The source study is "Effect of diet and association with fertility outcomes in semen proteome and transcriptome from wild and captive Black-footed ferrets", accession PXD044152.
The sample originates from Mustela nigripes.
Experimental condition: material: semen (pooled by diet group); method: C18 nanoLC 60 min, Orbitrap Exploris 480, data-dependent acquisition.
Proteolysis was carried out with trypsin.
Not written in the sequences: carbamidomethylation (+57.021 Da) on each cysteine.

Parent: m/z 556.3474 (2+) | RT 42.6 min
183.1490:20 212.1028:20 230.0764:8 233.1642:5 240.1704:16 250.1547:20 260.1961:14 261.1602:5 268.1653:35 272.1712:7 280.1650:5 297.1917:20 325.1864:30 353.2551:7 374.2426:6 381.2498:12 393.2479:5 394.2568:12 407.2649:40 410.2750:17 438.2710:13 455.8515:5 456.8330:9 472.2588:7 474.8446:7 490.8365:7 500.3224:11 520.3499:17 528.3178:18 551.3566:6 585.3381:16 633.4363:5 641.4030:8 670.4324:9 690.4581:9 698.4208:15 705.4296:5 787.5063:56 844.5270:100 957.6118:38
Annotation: 212.1028 internal GPG | 233.1642 internal IF-CO | 240.1704 a3 | 250.1547 b3-H2O | 260.1961 y2 | 261.1602 internal IF | 268.1653 b3 | 297.1917 a4 | 325.1864 b4 | 374.2426 internal LIF | 381.2498 internal PGLI | 394.2568 y7^2 | 407.2649 y3 | 520.3499 y4 | 528.3178 internal PGLIF | 633.4363 y5 | 641.4030 internal PGLIFL | 690.4581 y6 | 705.4296 b8 | 787.5063 y7 | 844.5270 y8 | 957.6118 y9
Sequence: GPLGPGLIFLK
Match confidence: 0.99
PTMs: none
Error: +0.1 ppm
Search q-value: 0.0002